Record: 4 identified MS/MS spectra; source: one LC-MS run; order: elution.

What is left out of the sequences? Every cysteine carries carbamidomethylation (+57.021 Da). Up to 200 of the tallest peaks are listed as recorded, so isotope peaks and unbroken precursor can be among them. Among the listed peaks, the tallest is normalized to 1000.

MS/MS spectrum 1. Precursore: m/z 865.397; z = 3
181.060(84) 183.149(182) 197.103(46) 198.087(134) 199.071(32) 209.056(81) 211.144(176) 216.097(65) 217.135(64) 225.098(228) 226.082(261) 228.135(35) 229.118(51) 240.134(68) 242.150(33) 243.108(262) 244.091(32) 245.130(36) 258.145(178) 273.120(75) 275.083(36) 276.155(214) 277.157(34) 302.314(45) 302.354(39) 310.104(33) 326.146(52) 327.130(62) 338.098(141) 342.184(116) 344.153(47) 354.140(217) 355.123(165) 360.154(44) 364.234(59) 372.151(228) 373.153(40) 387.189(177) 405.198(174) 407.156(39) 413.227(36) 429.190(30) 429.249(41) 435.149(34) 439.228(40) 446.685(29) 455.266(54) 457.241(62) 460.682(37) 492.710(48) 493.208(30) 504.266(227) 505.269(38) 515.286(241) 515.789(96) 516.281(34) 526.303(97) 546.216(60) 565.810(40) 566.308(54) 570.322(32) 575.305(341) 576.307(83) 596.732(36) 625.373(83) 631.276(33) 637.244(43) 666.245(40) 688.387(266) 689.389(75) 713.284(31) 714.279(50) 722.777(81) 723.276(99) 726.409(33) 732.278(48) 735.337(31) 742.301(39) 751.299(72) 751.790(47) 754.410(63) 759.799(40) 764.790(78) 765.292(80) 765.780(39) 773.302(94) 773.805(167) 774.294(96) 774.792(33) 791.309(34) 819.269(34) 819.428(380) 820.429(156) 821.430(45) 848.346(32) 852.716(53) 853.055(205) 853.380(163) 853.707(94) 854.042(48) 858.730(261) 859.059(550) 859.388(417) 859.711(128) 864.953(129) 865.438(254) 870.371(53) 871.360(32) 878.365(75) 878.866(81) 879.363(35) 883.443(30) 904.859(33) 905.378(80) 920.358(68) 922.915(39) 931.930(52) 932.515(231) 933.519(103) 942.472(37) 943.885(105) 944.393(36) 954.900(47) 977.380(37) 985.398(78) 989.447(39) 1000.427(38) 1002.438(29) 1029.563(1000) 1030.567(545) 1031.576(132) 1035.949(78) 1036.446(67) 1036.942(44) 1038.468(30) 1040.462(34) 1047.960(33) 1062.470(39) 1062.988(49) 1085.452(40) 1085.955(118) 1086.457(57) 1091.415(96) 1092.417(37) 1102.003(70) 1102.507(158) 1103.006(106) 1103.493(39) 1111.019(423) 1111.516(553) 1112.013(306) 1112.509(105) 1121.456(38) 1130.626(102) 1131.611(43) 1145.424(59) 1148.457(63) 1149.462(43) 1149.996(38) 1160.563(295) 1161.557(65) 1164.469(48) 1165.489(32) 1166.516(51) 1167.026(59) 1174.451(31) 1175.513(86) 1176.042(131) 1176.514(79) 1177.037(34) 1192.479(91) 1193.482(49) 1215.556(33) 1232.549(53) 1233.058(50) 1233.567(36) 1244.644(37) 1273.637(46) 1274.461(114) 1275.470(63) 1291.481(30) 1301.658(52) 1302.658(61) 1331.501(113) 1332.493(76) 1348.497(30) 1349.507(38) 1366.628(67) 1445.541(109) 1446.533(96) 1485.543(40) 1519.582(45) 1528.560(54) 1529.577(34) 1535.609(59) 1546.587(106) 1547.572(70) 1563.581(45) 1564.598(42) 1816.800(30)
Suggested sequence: QNEPFDRDCEGNTPLMLAVEEK isolated at M+2, highly likely, 85% / QNEPFDRDCEGN(+0.98)TPLMLAVEEK isolated at M+1, less likely, 10%
Deamidation and a 13C precursor both add about 1 Da.
Mods: only the fixed ones; Formula: C108H170N30O40S2; Bond coverage: 13 of 21
Peak identities, assuming the first:
- 183.149: internal PL-CO
- 198.087: internal NT-H2O
- 211.144: internal PL
- 216.097: internal NT
- 217.135: internal PF-CO
- 225.098: b2-H2O
- 226.082: b2-NH3
- 229.118: internal VE
- 243.108: b2
- 244.091: internal NE
- 245.130: internal PF
- 258.145: y2-H2O
- 273.120: internal GNT
- 276.155: y2
- 277.157: y2 13C
- 342.184: internal PLM
- 344.153: a3
- 354.140: b3-H2O
- 355.123: b3-NH3
- 360.154: internal PFD
- 372.151: b3
- 373.153: b3 13C
- 387.189: y3-H2O
- 405.198: y3
- 429.249: internal LMLA
- 455.266: internal PLML
- 492.710: b8-H2O^2
- 493.208: b8-H2O^2 13C
- 504.266: y4
- 505.269: y4 13C
- 515.286: y9^2
- 515.789: y9^2 13C
- 526.303: internal PLMLA
- 565.810: y10^2
- 566.308: y10^2 13C
- 575.305: y5
- 576.307: y5 13C
- 625.373: internal PLMLAV
- 637.244: b10-H2O^2
- 666.245: b11-NH3^2
- 688.387: y6
- 689.389: y6 13C
- 713.284: b6-H2O
- 714.279: b6-NH3
- 722.777: b12-H2O^2
- 723.276: b12-NH3^2
- 773.302: b13-H2O^2
- 773.805: b13-H2O^2 13C
- 791.309: internal PFDRDC
- 819.428: y7
- 820.429: y7 13C
- 821.430: y7 13C2
- 858.730: prec-H2O^3
- 859.059: prec-NH3^3
- 859.388: prec-NH3^3 13C
- 870.371: b7-NH3
- 878.365: b15-H2O^2
- 878.866: b15-H2O^2 13C
- 879.363: b15-H2O^2 13C2
- 932.515: y8
- 933.519: y8 13C
- 943.885: b16-H2O^2
- 944.393: b16-H2O^2 13C
- 985.398: b8-NH3
- 1000.427: b17-H2O^2
- 1029.563: y9
- 1030.567: y9 13C
- 1031.576: y9 13C2
- 1035.949: b18-H2O^2
- 1036.446: b18-H2O^2 13C
- 1036.942: b18-H2O^2 13C2
- 1102.003: y19-H2O^2
- 1102.507: y19-NH3^2
- 1103.006: y19-NH3^2 13C
- 1111.019: y19^2
- 1111.516: y19^2 13C
- 1112.013: y19^2 13C2
- 1112.509: y19^2 13C3
- 1145.424: b9-NH3
- 1232.549: y21^2
- 1233.058: y21^2 13C
- 1233.567: y21^2 13C2
- 1244.644: y11
- 1331.501: b11-NH3
- 1332.493: b11-NH3 13C
- 1445.541: b12-NH3
- 1446.533: b12-NH3 13C
- 1546.587: b13-NH3

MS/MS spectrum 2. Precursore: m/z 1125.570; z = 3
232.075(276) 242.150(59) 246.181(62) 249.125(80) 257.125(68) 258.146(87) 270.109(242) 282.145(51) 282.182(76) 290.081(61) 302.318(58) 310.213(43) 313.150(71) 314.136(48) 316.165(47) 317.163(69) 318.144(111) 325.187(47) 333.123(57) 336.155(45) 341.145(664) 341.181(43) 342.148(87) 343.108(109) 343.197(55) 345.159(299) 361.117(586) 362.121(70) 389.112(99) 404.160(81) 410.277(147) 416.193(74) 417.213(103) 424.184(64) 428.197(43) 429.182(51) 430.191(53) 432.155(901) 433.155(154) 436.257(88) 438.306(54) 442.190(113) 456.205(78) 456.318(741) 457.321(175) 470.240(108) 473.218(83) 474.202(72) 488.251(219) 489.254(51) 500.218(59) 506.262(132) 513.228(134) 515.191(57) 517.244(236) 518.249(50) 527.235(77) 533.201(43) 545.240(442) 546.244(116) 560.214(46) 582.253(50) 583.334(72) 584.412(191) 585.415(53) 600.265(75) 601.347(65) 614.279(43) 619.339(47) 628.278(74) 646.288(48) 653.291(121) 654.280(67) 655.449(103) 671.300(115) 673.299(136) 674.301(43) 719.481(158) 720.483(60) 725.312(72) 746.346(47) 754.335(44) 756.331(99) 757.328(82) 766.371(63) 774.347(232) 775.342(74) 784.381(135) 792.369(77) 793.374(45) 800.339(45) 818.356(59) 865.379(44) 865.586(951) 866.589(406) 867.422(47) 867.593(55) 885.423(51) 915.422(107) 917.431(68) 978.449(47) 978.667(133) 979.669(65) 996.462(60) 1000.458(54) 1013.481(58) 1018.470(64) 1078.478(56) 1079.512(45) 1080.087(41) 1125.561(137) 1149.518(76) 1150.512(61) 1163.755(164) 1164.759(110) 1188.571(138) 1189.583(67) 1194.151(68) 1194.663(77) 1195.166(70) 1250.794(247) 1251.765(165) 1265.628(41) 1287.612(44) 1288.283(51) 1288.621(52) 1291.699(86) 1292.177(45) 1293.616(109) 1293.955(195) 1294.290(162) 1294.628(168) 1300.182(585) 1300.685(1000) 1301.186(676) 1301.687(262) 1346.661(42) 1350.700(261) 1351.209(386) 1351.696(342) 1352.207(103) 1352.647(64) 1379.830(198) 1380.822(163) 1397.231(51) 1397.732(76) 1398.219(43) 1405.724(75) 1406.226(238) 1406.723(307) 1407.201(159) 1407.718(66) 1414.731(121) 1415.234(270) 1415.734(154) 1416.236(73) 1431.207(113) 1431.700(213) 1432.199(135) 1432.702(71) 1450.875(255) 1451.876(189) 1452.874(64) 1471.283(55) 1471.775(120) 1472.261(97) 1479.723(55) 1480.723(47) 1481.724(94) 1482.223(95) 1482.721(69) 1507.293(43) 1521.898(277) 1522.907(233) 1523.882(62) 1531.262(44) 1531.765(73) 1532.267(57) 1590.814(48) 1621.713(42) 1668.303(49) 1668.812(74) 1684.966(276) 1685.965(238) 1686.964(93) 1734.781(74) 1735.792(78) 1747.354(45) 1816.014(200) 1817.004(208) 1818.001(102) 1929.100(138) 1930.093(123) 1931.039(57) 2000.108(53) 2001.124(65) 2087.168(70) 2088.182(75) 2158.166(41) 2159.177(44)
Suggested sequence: AECAIQTPDTQASALMYAAESGQIPLAKPLVK isolated at M+2, highly likely, 90%
Mods: only the fixed ones; Formula: C147H242N38O48S2; Bond coverage: 23 of 31
Peak identities:
- 232.075: internal CA
- 242.150: internal IQ
- 246.181: y2
- 282.182: internal PLA
- 290.081: internal EC
- 310.213: internal PLV
- 314.136: internal TPD
- 325.187: internal IQT-H2O
- 333.123: a3
- 343.108: b3-H2O
- 343.197: internal IQT
- 345.159: internal CAI
- 361.117: b3
- 362.121: b3 13C
- 404.160: a4
- 410.277: internal PLAK
- 432.155: b4
- 433.155: b4 13C
- 438.306: y4-H2O
- 456.318: y4
- 457.321: y4 13C
- 473.218: internal CAIQ
- 474.202: internal ECAI
- 513.228: internal PDTQA
- 517.244: a5
- 518.249: a5 13C
- 527.235: b5-H2O
- 545.240: b5
- 546.244: b5 13C
- 584.412: y5
- 585.415: y5 13C
- 600.265: internal PDTQAS
- 655.449: y6
- 673.299: b6
- 674.301: b6 13C
- 746.346: a7
- 756.331: b7-H2O
- 757.328: b7-H2O 13C
- 774.347: b7
- 865.586: y8
- 866.589: y8 13C
- 867.593: y8 13C2
- 978.667: y9
- 979.669: y9 13C
- 1163.755: y11
- 1164.759: y11 13C
- 1194.151: y23^2
- 1250.794: y12
- 1291.699: y25-NH3^2
- 1300.182: y25^2
- 1300.685: y25^2 13C
- 1301.186: y25^2 13C2
- 1301.687: y25^2 13C3
- 1350.700: y26^2
- 1351.209: y26^2 13C
- 1379.830: y13
- 1380.822: y13 13C
- 1405.724: y27-H2O^2
- 1406.226: y27-NH3^2
- 1406.723: y27-NH3^2 13C
- 1414.731: y27^2
- 1415.234: y27^2 13C
- 1415.734: y27^2 13C2
- 1416.236: y27^2 13C3
- 1450.875: y14
- 1451.876: y14 13C
- 1452.874: y14 13C2
- 1471.283: y28^2
- 1471.775: y28^2 13C
- 1521.898: y15
- 1522.907: y15 13C
- 1684.966: y16
- 1685.965: y16 13C
- 1686.964: y16 13C2
- 1816.014: y17
- 1817.004: y17 13C
- 1818.001: y17 13C2
- 1929.100: y18
- 1930.093: y18 13C
- 2000.108: y19
- 2001.124: y19 13C
- 2087.168: y20
- 2088.182: y20 13C
- 2158.166: y21
- 2159.177: y21 13C

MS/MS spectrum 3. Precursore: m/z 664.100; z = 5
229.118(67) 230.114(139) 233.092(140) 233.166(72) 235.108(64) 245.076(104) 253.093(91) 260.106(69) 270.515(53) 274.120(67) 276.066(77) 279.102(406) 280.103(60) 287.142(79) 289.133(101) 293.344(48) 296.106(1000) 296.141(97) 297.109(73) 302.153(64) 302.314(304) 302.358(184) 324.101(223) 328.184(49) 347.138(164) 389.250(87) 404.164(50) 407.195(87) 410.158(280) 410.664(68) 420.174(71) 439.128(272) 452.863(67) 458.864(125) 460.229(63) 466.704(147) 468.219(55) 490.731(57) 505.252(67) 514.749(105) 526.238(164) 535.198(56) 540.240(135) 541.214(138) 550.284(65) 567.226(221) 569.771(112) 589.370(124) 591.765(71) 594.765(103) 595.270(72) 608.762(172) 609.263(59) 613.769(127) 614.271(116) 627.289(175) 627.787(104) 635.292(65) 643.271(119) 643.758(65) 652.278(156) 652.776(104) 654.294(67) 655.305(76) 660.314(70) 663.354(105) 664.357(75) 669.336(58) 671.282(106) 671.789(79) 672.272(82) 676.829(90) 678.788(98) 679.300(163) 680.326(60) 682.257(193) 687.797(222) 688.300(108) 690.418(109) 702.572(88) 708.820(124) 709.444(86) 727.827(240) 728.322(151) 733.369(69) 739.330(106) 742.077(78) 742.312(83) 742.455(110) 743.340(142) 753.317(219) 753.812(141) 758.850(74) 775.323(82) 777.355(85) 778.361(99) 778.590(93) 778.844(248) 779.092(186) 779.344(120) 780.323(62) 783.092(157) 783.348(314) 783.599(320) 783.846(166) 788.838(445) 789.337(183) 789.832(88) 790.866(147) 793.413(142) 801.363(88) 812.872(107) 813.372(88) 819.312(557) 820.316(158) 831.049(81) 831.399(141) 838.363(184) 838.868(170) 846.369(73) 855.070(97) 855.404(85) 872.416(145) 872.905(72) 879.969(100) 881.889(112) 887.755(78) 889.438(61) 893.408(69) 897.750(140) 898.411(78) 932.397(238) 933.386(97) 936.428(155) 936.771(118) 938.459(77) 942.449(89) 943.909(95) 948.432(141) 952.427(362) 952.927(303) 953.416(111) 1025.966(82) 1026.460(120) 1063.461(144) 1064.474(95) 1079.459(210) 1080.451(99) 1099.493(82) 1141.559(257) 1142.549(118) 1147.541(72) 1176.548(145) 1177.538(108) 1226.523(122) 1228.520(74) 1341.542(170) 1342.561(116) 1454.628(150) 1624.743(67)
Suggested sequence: SVCYDEAGNRLHSAMAVLDFFLHDCKME isolated at M+1, almost certain, 99%
Mods: only the fixed ones; Formula: C142H215N39O45S4; Bond coverage: 17 of 27
Peak identities:
- 274.120: internal AMA
- 279.102: y2
- 302.153: internal MAV
- 328.184: internal VLD
- 347.138: b3
- 407.195: y3
- 410.158: y6^2
- 420.174: internal CKM
- 439.128: internal CYD
- 466.704: y7^2
- 468.219: b12^3
- 535.198: internal DCKM
- 540.240: y8^2
- 541.214: internal HDCK
- 567.226: y4
- 613.769: y9^2
- 614.271: y9^2 13C
- 671.282: y10^2
- 671.789: y10^2 13C
- 682.257: y5
- 727.827: y11^2
- 777.355: y12^2
- 812.872: y13^2
- 813.372: y13^2 13C
- 819.312: y6
- 820.316: y6 13C
- 831.049: y21^3
- 846.369: b15^2
- 881.889: b16^2
- 897.750: y23^3
- 932.397: y7
- 948.432: y16-H2O^2
- 1025.966: y17^2
- 1026.460: y17^2 13C
- 1079.459: y8
- 1226.523: y9
- 1341.542: y10
- 1454.628: y11
- 1624.743: y13

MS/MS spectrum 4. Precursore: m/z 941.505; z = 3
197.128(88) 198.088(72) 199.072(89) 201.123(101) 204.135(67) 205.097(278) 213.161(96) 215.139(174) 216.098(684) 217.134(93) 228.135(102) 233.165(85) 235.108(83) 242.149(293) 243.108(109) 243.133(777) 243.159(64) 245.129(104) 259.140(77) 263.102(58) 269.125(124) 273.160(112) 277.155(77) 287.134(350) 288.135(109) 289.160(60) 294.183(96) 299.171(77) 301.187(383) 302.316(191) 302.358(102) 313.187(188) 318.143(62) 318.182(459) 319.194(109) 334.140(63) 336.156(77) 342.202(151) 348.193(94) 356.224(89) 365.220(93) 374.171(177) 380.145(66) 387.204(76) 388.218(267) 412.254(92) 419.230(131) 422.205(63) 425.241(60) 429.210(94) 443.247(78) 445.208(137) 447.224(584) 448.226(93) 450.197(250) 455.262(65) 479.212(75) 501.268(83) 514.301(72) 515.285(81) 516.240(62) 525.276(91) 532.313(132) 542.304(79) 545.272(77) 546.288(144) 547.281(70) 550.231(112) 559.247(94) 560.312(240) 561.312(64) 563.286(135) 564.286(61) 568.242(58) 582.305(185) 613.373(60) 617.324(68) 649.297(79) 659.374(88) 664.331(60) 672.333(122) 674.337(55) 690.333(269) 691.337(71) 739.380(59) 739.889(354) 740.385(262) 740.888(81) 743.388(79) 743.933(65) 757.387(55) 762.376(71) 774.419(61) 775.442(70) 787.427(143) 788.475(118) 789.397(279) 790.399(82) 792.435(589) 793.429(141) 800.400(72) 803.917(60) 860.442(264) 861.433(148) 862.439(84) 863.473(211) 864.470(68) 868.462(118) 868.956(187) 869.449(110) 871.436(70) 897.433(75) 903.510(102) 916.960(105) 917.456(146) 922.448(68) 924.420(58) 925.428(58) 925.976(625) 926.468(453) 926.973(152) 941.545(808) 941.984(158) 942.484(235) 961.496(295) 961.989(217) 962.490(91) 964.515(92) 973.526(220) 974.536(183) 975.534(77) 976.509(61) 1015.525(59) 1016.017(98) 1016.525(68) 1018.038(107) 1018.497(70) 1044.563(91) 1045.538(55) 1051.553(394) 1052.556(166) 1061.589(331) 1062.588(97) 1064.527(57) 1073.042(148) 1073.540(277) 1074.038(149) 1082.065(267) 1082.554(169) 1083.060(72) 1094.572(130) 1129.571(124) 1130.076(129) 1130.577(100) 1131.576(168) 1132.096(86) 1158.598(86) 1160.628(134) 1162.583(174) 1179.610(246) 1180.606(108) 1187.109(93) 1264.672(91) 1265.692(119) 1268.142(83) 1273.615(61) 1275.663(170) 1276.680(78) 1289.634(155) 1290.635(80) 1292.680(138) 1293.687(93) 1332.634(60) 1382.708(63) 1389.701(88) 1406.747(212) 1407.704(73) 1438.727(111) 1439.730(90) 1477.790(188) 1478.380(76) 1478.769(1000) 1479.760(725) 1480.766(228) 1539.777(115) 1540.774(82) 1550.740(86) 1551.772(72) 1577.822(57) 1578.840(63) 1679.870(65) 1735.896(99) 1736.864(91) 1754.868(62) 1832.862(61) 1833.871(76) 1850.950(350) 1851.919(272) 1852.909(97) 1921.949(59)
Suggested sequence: GFLEIVGALAPFEANLQSTAPLGHSPGK isolated at M+1, almost certain, 99%
Mods: none; Formula: C129H201N33O38; Bond coverage: 23 of 27
Peak identities:
- 198.088: internal QS-H2O
- 204.135: y2
- 205.097: b2
- 213.161: internal IV
- 215.139: internal LE-CO
- 216.098: internal QS
- 217.134: internal PF-CO
- 228.135: internal NL
- 242.149: internal LQ
- 243.133: internal LE
- 245.129: internal PF
- 299.171: internal ANL
- 301.187: y3
- 313.187: internal GALA
- 318.182: b3
- 342.202: internal EIV
- 348.193: y7^2
- 374.171: internal PFE
- 388.218: y4
- 419.230: a4
- 429.210: b4-H2O
- 445.208: internal APFE
- 447.224: b4
- 448.226: b4 13C
- 525.276: y5
- 532.313: a5
- 542.304: b5-H2O
- 560.312: b5
- 561.312: b5 13C
- 582.305: y6
- 659.374: b6
- 672.333: internal PFEANL
- 739.380: y15^2
- 774.419: y8-H2O
- 787.427: b8
- 792.435: y8
- 803.917: y16^2
- 863.473: y9
- 864.470: y9 13C
- 916.960: y18-H2O^2
- 917.456: y18-NH3^2
- 925.976: y18^2
- 961.496: y19^2
- 964.515: y10
- 1018.038: y20^2
- 1044.563: y21-H2O^2
- 1051.553: y11
- 1052.556: y11 13C
- 1073.042: y22-H2O^2
- 1073.540: y22-NH3^2
- 1074.038: y22-NH3^2 13C
- 1082.065: y22^2
- 1131.576: y23^2
- 1162.583: y12-NH3
- 1179.610: y12
- 1180.606: y12 13C
- 1275.663: y13-NH3
- 1292.680: y13
- 1293.687: y13 13C
- 1389.701: y14-NH3
- 1406.747: y14
- 1477.790: y15
- 1735.896: y17-H2O
- 1736.864: y17-NH3
- 1850.950: y18
- 1921.949: y19

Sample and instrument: The sample analysed here came from Giardia duodenalis assemblage B. Sample conditions: strain: WBC6; material: trophozoites; genotype: wild type (untransfected); medium: modified TYI-S-33. The digesting enzyme was trypsin. Instrument: Q Exactive HF, HCD.